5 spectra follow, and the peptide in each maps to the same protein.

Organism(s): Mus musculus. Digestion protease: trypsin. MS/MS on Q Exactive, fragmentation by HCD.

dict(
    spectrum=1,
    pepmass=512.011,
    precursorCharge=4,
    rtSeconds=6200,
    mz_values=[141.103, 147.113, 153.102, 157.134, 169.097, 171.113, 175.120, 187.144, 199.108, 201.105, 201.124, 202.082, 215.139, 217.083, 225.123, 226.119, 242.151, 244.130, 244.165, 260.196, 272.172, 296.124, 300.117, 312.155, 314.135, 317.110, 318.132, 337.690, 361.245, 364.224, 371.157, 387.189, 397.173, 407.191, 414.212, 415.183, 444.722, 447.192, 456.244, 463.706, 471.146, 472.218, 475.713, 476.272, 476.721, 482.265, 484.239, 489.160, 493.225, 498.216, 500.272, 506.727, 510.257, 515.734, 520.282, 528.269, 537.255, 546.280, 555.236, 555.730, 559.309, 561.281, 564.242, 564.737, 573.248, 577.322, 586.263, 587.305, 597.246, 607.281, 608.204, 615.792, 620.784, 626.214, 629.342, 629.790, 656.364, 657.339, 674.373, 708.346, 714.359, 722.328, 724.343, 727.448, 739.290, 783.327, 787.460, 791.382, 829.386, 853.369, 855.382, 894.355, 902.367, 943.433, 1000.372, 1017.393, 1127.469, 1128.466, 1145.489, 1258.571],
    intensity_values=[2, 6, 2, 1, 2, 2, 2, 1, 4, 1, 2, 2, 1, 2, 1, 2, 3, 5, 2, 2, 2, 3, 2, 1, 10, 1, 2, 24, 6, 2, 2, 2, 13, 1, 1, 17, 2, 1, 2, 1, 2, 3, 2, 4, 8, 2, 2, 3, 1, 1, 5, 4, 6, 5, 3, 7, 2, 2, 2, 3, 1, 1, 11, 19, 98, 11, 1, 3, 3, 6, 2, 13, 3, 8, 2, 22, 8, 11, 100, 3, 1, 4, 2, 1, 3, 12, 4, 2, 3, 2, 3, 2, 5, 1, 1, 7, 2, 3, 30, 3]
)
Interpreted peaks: 147.113 [y1]; 171.113 [internal-PT-CO]; 187.144 [internal-TI-CO]; 199.108 [internal-PT]; 202.082 [internal-NS]; 215.139 [internal-TI]; 217.083 [internal-TD]; 226.119 [b2-H2O]; 244.130 [b2]; 260.196 [y2]; 296.124 [internal-PTD-H2O]; 314.135 [internal-PTD]; 317.110 [internal-DNS]; 318.132 [internal-TDT]; 337.690 [y6++]; 361.245 [y3]; 407.191 [b3]; 414.212 [internal-YLH]; 415.183 [internal-PTDT]; 463.706 [b8-NH3++]; 472.218 [b8++]; 476.272 [y4]; 506.727 [b9-H2O++]; 515.734 [b9++]; 520.282 [b4]; 528.269 [internal-PTDTI]; 559.309 [y5-H2O]; 564.242 [b10-H2O++]; 564.737 [b10-NH3++]; 573.248 [b10++]; 577.322 [y5]; 620.784 [b11-H2O++]; 629.342 [a5]; 629.790 [b11++]; 656.364 [y6-H2O]; 657.339 [b5]; 674.373 [y6]; 714.359 [b6]; 787.460 [y7]; 829.386 [b7]; 943.433 [b8]; 1127.469 [b10-H2O]; 1128.466 [b10-NH3]; 1145.489 [b10]; 1258.571 [b11]
Peptide call: KDYLHGDNSDIIPTDTIK, 99%

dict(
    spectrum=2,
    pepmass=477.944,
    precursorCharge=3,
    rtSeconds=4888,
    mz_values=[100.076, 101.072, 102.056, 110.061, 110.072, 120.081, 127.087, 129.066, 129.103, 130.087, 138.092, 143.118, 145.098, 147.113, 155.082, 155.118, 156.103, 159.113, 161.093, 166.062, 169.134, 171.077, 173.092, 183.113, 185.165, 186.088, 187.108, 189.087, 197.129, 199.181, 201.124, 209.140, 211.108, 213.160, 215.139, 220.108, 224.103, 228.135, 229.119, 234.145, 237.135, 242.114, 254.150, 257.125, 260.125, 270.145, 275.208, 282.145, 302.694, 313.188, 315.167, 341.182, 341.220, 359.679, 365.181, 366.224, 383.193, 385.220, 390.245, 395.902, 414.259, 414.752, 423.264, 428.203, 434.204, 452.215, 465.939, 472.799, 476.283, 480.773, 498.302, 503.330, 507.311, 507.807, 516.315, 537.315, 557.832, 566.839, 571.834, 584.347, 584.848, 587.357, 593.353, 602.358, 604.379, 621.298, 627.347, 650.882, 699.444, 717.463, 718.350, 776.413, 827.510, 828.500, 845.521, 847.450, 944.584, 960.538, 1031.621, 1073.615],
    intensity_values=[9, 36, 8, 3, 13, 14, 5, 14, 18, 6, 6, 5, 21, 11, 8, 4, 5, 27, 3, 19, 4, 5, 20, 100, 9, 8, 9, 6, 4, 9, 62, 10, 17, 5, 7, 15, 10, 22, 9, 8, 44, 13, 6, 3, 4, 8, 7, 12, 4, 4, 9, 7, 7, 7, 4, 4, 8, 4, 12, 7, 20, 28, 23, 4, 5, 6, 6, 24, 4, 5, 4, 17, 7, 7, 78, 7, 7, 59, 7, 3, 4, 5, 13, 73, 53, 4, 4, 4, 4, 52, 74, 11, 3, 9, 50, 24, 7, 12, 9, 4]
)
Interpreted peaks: 101.072 [imm Q]; 102.056 [a1]; 129.103 [y1-H2O]; 130.087 [y1-NH3]; 145.098 [internal-AT-CO]; 147.113 [y1]; 155.082 [internal-AT-H2O]; 159.113 [internal-SV-CO]; 161.093 [internal-TS-CO]; 171.077 [internal-TS-H2O]; 173.092 [internal-AT]; 187.108 [internal-SV]; 189.087 [internal-TS]; 197.129 [internal-LT-H2O]; 201.124 [a2]; 211.108 [b2-H2O]; 215.139 [internal-LT]; 228.135 [internal-VQ]; 229.119 [b2]; 234.145 [y2]; 242.114 [internal-ATS-H2O]; 260.125 [internal-ATS]; 282.145 [b3-H2O]; 302.694 [y5++]; 315.167 [internal-SVQ]; 341.220 [internal-VQL]; 383.193 [b4-H2O]; 390.245 [y3]; 414.259 [y7-H2O++]; 414.752 [y7-NH3++]; 423.264 [y7++]; 472.799 [y8++]; 503.330 [y4]; 507.311 [y9-H2O++]; 507.807 [y9-NH3++]; 516.315 [y9++]; 557.832 [y10-H2O++]; 566.839 [y10++]; 587.357 [y5-NH3]; 593.353 [y11-H2O++]; 602.358 [y11++]; 604.379 [y5]; 717.463 [y6]; 827.510 [y7-H2O]; 828.500 [y7-NH3]; 845.521 [y7]; 944.584 [y8]; 1031.621 [y9]
Peptide call: EVATSVQLTLRSK, 99%

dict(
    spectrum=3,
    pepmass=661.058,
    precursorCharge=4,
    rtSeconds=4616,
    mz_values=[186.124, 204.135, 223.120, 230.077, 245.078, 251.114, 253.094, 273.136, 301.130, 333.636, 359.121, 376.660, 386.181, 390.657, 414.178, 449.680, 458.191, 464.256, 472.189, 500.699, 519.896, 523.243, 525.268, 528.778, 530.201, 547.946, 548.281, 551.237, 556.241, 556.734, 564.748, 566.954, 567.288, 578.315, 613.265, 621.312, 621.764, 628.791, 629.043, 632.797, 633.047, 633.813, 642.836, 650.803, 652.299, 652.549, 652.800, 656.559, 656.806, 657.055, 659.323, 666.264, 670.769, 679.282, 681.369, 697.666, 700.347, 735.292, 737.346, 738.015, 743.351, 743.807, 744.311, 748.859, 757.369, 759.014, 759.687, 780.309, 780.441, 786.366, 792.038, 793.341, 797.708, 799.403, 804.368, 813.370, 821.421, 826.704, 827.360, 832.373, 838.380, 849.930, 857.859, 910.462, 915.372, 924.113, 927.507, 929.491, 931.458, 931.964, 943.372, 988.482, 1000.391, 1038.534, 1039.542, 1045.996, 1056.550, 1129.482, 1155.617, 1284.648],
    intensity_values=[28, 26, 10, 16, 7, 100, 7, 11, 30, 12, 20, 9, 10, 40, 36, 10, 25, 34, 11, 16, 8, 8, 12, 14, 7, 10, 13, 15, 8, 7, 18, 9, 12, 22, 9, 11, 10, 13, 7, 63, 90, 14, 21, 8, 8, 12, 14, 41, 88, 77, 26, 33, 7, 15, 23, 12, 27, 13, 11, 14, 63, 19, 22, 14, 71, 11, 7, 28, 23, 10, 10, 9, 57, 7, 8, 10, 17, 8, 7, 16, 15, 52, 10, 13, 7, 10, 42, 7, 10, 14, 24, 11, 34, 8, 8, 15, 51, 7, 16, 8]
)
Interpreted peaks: 186.124 [y2-H2O]; 204.135 [y2]; 223.120 [a2]; 230.077 [internal-DN]; 245.078 [internal-DE]; 251.114 [b2]; 253.094 [internal-HD]; 273.136 [internal-HY-CO]; 301.130 [internal-HY]; 333.636 [b5++]; 359.121 [internal-NDE]; 386.181 [a3]; 390.657 [b6++]; 414.178 [b3]; 458.191 [internal-NDEV]; 464.256 [y8++]; 472.189 [b7++]; 500.699 [b8++]; 523.243 [a4]; 525.268 [y5]; 528.778 [y9++]; 530.201 [internal-YHDN]; 547.946 [y14+++]; 548.281 [y14+++ isotope]; 551.237 [b4]; 564.748 [b9++]; 566.954 [y15+++]; 567.288 [y15+++ isotope]; 578.315 [y10++]; 621.312 [y16+++]; 621.764 [b10++]; 632.797 [y21++++]; 633.047 [y21++++ isotope]; 642.836 [y11++]; 656.559 [precursor-H2O++++]; 656.806 [precursor-NH3++++]; 657.055 [precursor-NH3++++ isotope]; 659.323 [y17+++]; 666.264 [b5]; 670.769 [b11-NH3++]; 679.282 [b11++]; 681.369 [y6]; 697.666 [y18+++]; 700.347 [y12++]; 735.292 [b12-NH3++]; 743.351 [y19+++]; 743.807 [b12++]; 744.311 [b12++ isotope]; 748.859 [y13-NH3++]; 757.369 [y13++]; 759.014 [b19+++]; 780.309 [b6]; 780.441 [y7]; 793.341 [b13++]; 797.708 [y20+++]; 813.370 [b20+++]; 821.421 [y14++]; 832.373 [b21+++]; 849.930 [y15++]; 857.859 [b14++]; 915.372 [a7]; 927.507 [y8]; 931.458 [y16++]; 931.964 [y16++ isotope]; 943.372 [b7]; 988.482 [y17++]; 1000.391 [b8]; 1038.534 [y9-H2O]; 1039.542 [y9-H2O isotope]; 1045.996 [y18++]; 1056.550 [y9]; 1155.617 [y10]
Peptide call: (+42.01)-AHYHDNYGKNDEVEFVRTGYGK, 99%

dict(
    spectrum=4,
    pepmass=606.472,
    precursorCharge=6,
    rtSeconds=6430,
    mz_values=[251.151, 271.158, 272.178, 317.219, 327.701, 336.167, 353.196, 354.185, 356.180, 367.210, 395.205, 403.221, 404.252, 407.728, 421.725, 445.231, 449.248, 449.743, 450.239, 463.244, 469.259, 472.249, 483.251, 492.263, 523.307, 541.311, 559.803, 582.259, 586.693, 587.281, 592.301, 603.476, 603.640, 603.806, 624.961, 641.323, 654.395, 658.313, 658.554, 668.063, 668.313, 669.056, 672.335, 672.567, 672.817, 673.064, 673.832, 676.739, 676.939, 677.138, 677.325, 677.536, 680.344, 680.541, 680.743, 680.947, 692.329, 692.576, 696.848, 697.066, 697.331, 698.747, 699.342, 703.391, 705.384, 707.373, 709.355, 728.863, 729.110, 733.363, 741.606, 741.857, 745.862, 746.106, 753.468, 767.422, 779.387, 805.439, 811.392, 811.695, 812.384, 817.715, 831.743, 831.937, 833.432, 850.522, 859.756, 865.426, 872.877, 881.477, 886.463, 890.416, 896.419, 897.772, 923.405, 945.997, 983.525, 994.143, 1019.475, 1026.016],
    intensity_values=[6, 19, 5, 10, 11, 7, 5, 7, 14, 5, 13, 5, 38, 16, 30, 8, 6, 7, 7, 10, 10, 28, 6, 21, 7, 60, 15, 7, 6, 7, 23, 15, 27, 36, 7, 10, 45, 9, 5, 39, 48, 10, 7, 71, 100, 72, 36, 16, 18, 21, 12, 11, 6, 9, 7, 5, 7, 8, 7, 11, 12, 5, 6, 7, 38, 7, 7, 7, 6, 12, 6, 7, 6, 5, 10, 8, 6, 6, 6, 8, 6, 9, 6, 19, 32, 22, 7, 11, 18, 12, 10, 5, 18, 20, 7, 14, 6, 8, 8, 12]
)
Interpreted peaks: 271.158 [y5++]; 317.219 [y3]; 327.701 [y6++]; 336.167 [internal-HTP]; 353.196 [b6++]; 356.180 [b3-H2O]; 395.205 [internal-IHSG]; 404.252 [y4]; 421.725 [b7++]; 445.231 [b4]; 449.248 [internal-IHTP]; 463.244 [b8-H2O++]; 469.259 [y13+++]; 472.249 [b8++]; 541.311 [y5]; 592.301 [b5]; 603.476 [precursor-H2O^6]; 603.640 [precursor-NH3^6]; 603.806 [precursor-NH3^6 isotope]; 624.961 [b16+++]; 654.395 [y6]; 703.391 [y13++]; 705.384 [b6]; 733.363 [y19+++]; 753.468 [y7]; 767.422 [y14++]; 831.743 [y22+++]; 831.937 [y15++]; 850.522 [y8]; 865.426 [y23+++]; 881.477 [y16++]; 896.419 [b23+++]; 897.772 [y24+++]; 945.997 [y17++]; 994.143 [b26+++]; 1026.016 [y18++]
Peptide call: HVHAFIHTPTGTHFC(+57.02)EVEQMRNGPPVIHSGIK, 99%

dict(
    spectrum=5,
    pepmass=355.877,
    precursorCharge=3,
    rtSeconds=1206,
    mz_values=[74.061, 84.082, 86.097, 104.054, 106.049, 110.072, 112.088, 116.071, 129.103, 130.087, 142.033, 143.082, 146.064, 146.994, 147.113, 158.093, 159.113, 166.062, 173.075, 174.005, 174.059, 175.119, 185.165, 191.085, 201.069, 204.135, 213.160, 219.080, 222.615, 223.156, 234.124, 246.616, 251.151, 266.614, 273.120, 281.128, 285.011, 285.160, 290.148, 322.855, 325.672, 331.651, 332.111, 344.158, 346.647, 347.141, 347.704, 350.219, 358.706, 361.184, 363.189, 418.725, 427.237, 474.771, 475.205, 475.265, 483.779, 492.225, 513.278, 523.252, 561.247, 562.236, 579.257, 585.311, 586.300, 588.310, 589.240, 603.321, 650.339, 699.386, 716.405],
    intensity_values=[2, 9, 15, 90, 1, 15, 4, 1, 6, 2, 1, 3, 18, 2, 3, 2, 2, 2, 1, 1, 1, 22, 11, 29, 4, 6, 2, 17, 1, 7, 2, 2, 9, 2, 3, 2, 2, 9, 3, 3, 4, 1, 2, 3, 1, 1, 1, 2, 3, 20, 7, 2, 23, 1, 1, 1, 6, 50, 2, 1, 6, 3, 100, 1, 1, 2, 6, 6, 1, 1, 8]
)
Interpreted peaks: 74.061 [y1++]; 84.082 [imm K-NH3]; 86.097 [imm L/I]; 110.072 [imm H]; 112.088 [imm R-NH3]; 129.103 [y1-H2O]; 130.087 [y1-NH3]; 147.113 [y1]; 185.165 [a2]; 204.135 [y2]; 213.160 [b2]; 285.160 [y7+++]; 322.855 [y8+++]; 350.219 [b3]; 358.706 [y6++]; 418.725 [y7-NH3++]; 427.237 [y7++]; 474.771 [y8-H2O++]; 475.265 [y4]; 483.779 [y8++]; 585.311 [y5-H2O]; 586.300 [y5-NH3]; 603.321 [y5]; 699.386 [y6-NH3]; 716.405 [y6]
Peptide call: VLHIQRDGK, 99%

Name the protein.
Uricase (Uox, P25688).

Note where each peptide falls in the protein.
AHYHDNYGKNDEVEFVRTGYGK (2-23), VLHIQRDGK (28-36), EVATSVQLTLRSK (42-54), KDYLHGDNSDIIPTDTIK (55-72), HVHAFIHTPTGTHFCEVEQMRNGPPVIHSGIK (127-158).

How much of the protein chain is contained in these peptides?
They account for 94 of the protein's 303 residues (31%).